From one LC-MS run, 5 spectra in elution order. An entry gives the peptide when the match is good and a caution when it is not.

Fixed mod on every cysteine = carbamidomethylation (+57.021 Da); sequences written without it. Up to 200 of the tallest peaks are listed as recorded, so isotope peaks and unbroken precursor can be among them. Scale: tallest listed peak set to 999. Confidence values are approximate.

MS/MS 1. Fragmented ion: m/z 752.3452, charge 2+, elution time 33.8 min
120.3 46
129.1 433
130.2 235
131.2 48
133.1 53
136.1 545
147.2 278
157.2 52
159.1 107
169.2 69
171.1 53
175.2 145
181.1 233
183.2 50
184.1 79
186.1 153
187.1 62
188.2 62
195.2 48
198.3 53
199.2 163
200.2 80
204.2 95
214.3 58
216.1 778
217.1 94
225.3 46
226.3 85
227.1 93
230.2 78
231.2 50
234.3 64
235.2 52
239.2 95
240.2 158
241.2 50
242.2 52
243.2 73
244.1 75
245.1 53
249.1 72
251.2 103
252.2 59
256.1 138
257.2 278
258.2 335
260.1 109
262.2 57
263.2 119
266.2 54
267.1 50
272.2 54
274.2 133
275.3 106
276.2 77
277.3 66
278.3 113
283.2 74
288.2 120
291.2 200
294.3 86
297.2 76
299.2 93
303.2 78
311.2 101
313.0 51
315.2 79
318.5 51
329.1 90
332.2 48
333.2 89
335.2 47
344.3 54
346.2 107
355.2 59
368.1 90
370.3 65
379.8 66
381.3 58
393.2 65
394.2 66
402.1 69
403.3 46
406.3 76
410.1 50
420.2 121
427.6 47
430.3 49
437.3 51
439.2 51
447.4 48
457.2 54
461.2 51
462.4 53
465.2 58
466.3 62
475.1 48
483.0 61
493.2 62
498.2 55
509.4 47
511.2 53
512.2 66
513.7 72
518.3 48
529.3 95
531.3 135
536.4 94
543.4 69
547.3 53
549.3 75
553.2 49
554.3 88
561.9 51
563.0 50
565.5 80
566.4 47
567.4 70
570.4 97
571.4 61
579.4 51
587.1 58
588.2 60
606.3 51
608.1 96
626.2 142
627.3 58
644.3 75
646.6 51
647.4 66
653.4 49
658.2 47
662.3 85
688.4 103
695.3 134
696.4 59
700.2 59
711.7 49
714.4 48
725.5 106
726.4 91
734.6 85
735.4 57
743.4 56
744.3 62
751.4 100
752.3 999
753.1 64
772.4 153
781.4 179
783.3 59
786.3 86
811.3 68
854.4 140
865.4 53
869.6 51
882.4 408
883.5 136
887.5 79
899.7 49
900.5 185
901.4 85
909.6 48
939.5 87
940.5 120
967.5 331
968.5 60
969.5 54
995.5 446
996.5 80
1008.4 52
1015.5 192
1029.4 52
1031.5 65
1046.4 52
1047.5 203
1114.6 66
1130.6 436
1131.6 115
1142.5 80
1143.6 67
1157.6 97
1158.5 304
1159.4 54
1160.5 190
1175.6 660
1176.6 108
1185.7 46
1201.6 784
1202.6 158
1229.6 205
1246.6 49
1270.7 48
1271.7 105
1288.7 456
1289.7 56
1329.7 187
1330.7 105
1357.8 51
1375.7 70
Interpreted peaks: 147.2 -> y1 +K, 275.3 -> y2 +Q, 346.2 -> y3 +A, 509.4 -> y4 +Y, 1015.5 -> y9, 1175.6 -> y10 +C, 1288.7 -> y11 +I, 216.1 -> b2 +SQ, 626.2 -> b5 +ICD[Cation:Na], 811.3 -> b7 +NA, 882.4 -> b8 +A, 995.5 -> b9 +L, 1158.5 -> b10 +Y, 1229.6 -> b11 +A, 1357.8 -> b12 +Q, 129.1 -> y1-H2O, 257.2 -> y2-H2O, 258.2 -> y2-NH3, 1270.7 -> y11-H2O, 1271.7 -> y11-NH3, 199.2 -> b2-NH3, 311.2 -> b3-H2O, 865.4 -> b8-NH3, 188.2 -> a2, 136.1 -> imm. Y, 627.3 -> b5 isotope, 883.5 -> b8 isotope, 996.5 -> b9 isotope, 1159.4 -> b10 isotope, 1176.6 -> y10 isotope, 1289.7 -> y11 isotope
Hits:
1. SQICDNAALYAQK and a sodium ion in place of a proton (+21.982 Da), position not fixed by the fragments (probable, 90%)

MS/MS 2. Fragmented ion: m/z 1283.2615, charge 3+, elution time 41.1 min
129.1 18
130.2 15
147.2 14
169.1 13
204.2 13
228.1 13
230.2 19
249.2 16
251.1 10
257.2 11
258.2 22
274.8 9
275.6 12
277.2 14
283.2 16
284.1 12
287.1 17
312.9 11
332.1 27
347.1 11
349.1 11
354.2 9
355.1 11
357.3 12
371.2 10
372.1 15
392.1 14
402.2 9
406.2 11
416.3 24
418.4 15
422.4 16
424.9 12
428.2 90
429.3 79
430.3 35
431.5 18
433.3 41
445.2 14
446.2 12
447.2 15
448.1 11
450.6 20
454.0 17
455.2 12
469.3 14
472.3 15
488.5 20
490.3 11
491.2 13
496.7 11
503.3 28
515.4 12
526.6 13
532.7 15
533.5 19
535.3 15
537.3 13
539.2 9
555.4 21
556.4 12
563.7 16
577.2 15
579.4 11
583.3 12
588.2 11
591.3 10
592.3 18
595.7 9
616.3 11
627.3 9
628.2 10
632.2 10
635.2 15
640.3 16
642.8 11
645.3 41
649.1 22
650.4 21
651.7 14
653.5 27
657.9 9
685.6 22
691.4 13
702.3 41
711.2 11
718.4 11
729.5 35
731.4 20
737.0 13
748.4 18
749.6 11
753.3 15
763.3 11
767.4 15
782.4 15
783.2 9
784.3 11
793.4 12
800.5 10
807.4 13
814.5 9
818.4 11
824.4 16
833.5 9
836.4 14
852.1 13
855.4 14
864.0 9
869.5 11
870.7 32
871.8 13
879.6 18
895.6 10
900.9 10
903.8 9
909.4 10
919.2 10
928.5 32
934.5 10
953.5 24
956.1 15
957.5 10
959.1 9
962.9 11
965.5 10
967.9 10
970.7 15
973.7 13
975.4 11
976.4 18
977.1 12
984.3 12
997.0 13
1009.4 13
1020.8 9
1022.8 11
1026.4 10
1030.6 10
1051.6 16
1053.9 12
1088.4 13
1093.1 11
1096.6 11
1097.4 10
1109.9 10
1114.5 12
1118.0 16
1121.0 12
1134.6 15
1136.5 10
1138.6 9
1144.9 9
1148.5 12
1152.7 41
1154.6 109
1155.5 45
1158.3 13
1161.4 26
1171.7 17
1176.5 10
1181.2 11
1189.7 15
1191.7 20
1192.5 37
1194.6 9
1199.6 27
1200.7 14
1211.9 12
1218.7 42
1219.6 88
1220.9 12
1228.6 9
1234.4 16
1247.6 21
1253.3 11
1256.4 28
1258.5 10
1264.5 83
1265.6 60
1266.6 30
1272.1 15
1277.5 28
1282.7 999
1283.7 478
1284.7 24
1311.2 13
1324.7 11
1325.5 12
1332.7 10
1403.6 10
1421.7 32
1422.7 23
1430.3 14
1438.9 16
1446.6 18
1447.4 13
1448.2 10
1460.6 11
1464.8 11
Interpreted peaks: 147.2 -> y1 +K, 433.3 -> y4 +TGQ, 645.3 -> y6 +PD, 702.3 -> y7 +G, 928.5 -> y9 +PE, 1199.6 -> y12 +PSS, 1464.8 -> y15 +PPA, 1152.7 -> y33+++, 277.2 -> b2 +FE, 392.1 -> b3 +D, 824.4 -> b6 +YLR, 953.5 -> b7 +E, 1421.7 -> b12, 997.0 -> b18++, 1192.5 -> b21++ +PHR, 1324.7 -> b24++ +PPA, 258.2 -> y2-NH3, 249.2 -> a2, 1200.7 -> y12 isotope, 1422.7 -> b12 isotope
Hits:
1. FEDYLREPAQGDLGCGSPPHRPPAPSSPEGPDTGQK via the M+1 peak (confident, 99%)

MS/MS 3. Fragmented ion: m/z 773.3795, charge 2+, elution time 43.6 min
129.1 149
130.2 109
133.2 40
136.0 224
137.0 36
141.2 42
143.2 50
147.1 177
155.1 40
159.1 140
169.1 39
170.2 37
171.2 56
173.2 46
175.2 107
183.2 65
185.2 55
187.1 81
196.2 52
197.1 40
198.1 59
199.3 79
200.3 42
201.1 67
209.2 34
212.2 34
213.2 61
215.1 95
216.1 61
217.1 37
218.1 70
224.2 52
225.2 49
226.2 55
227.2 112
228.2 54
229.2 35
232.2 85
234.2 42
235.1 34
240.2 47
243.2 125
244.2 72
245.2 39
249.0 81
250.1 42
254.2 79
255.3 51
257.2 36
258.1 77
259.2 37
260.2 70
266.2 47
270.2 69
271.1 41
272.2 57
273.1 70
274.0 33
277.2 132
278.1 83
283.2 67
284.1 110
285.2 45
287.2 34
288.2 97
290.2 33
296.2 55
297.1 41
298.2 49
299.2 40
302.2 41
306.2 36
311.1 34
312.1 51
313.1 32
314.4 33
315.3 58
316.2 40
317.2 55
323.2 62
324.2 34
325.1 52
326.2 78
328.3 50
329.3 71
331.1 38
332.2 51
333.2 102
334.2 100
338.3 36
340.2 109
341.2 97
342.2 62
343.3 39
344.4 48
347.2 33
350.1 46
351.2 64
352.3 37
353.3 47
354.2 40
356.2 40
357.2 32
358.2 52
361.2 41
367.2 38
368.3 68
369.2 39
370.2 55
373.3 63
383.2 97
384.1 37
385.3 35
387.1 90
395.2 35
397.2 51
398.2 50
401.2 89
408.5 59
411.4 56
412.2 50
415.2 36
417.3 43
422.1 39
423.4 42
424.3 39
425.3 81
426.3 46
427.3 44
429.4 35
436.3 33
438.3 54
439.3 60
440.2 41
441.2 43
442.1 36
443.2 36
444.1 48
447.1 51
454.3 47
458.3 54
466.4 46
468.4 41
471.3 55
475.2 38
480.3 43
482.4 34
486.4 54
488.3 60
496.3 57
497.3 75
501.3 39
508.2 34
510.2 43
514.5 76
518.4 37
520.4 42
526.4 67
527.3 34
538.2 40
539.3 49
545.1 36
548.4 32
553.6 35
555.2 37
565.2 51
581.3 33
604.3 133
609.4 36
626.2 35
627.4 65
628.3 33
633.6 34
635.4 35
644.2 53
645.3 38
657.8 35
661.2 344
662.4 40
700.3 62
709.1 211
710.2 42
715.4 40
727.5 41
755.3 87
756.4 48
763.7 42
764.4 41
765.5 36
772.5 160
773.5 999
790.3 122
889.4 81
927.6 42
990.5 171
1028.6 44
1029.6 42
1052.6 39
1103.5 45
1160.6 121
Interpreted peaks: 147.1 -> y1 +K, 218.1 -> y2 +A, 347.2 -> y3 +E, 604.3 -> y5 +PC, 661.2 -> y6 +G, 790.3 -> y7 +E, 889.4 -> y8 +V, 990.5 -> y9 +T, 1160.6 -> y11 +GL, 159.1 -> b2 +GT, 216.1 -> b3 +G, 273.1 -> b4 +G, 443.2 -> b6 +LG, 129.1 -> y1-H2O, 198.1 -> b3-H2O, 368.3 -> b5-H2O, 425.3 -> b6-H2O, 358.2 -> a5, 764.4 -> p-H2O++, 662.4 -> y6 isotope
Hits:
1. GTGGLGLTVEGPCEAK (confident, 99%)

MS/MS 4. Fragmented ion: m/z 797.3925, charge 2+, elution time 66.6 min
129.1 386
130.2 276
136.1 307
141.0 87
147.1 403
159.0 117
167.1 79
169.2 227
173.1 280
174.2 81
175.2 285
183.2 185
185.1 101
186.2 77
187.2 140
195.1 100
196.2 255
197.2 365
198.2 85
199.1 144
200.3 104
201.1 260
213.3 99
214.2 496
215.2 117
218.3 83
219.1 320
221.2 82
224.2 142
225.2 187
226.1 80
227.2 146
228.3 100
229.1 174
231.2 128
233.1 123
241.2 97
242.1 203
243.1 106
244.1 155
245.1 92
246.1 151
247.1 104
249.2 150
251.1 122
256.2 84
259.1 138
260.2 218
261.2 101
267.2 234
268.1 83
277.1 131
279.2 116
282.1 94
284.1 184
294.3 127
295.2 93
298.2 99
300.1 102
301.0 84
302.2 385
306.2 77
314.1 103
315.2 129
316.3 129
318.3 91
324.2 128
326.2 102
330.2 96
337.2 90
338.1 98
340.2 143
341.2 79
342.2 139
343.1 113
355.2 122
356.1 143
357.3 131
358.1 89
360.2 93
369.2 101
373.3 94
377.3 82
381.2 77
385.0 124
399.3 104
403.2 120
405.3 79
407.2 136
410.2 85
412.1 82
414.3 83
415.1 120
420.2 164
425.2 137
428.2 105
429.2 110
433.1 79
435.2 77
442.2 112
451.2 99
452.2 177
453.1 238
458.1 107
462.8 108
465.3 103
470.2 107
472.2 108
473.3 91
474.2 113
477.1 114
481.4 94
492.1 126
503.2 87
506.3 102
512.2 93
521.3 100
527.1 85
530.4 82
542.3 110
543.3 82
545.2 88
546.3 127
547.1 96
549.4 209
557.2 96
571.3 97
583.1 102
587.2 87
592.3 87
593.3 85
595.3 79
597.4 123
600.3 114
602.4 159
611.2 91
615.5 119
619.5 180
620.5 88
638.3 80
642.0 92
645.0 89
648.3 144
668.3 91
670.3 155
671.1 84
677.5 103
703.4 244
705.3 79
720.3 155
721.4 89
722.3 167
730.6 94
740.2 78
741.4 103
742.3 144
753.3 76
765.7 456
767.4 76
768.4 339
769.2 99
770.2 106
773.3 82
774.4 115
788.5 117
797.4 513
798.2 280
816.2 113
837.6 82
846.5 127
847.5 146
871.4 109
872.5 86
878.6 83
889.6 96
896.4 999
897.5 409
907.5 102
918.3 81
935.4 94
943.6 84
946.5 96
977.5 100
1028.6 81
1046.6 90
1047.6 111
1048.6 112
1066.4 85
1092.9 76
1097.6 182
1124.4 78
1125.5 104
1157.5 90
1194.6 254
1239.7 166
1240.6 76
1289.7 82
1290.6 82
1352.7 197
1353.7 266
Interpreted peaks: 147.1 -> y1 +K, 260.2 -> y2 +L, 420.2 -> y3 +C, 549.4 -> y4 +E, 648.3 -> y5 +V, 896.4 -> y7 +PE[Cation:Na], 1124.4 -> y9 +LD, 1239.7 -> y10 +D, 1352.7 -> y11 +L, 242.1 -> b2 +QL, 355.2 -> b3 +L, 470.2 -> b4 +D, 946.5 -> b8, 129.1 -> y1-H2O, 224.2 -> b2-H2O, 225.2 -> b2-NH3, 337.2 -> b3-H2O, 338.1 -> b3-NH3, 452.2 -> b4-H2O, 453.1 -> b4-NH3, 214.2 -> a2, 767.4 -> a7, 788.5 -> p-H2O++, 897.5 -> y7 isotope, 1240.6 -> y10 isotope
Hits:
1. QLLDLDPEVECLK, carrying a sodium ion in place of a proton (+21.982 Da) at an undetermined site (probable, 90%)

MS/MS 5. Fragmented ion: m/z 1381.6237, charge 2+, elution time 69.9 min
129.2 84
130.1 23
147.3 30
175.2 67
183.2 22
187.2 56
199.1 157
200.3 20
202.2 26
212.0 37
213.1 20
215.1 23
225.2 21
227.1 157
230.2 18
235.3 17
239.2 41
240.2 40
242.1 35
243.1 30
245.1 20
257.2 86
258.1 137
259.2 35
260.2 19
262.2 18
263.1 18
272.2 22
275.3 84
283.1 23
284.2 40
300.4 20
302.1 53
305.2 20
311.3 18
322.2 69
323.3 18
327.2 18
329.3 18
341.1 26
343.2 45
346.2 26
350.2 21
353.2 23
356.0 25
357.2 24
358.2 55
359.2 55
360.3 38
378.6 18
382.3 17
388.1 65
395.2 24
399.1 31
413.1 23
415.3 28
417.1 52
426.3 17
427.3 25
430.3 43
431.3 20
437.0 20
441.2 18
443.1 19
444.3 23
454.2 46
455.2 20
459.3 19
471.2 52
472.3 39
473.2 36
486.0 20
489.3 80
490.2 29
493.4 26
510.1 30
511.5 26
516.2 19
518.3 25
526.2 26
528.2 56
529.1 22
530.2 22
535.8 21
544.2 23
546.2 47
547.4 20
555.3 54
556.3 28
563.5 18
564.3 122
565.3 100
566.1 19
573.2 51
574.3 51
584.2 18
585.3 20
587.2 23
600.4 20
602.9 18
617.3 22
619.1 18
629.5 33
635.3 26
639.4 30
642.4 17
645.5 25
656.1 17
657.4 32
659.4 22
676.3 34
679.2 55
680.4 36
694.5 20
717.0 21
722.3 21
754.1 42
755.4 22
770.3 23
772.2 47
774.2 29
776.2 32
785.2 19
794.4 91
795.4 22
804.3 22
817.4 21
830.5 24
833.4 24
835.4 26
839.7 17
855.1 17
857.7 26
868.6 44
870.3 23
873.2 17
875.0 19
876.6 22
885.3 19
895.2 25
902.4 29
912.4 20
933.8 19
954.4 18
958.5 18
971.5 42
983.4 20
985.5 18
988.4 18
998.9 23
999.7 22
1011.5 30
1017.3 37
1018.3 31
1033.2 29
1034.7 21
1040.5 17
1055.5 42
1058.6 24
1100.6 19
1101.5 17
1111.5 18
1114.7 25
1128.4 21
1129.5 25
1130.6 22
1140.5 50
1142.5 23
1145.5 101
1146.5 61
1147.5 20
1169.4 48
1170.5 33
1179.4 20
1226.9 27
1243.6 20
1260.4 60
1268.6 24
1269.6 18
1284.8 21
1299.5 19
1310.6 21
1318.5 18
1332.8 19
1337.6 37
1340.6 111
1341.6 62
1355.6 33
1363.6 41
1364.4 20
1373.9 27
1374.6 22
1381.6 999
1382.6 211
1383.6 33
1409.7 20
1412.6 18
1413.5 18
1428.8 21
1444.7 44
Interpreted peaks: nothing assigned
Hits: unassigned

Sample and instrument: Source organism: Homo sapiens. Sample details: run type: fraction series; strain: HCCLM3; material: cultured cells; health: hepatocellular carcinoma; medium: DMEM with 10% fetal bovine serum; extract: whole-cell lysate tryptic peptides, high-pH reversed-phase fractionated; fraction: 3. Cleaved with trypsin. The mass spectrometer used was Q Exactive HF, with HCD as the fragmentation method. The fragment scans are low resolution (about ±0.5 m/z).